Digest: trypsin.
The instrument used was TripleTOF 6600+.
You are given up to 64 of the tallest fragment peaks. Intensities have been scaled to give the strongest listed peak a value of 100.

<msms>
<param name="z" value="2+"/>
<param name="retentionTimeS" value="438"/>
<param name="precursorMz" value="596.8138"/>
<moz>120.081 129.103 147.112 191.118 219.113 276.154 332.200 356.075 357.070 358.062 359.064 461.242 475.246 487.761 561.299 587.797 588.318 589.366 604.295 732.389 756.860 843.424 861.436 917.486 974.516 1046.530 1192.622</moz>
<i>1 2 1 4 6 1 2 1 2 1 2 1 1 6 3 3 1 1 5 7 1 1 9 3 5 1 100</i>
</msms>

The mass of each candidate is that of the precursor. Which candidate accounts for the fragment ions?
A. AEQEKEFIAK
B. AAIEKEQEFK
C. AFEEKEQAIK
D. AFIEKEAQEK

Option D. The b and y ions that match come to 3 for A, 3 for B, 6 for C and 14 for D.

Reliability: confident, 99%
Matched peaks: 120.081 immonium F | 129.103 y1-H2O | 147.112 y1 | 191.118 a2 | 219.113 b2 | 276.154 y2 | 332.200 b3 | 461.242 b4 | 475.246 y4 | 487.761 y8 2+ | 561.299 y9 2+ | 604.295 y5 | 732.389 y6 | 843.424 y7-H2O | 861.436 y7 | 917.486 b8 | 974.516 y8 | 1046.530 b9 | 1192.622 p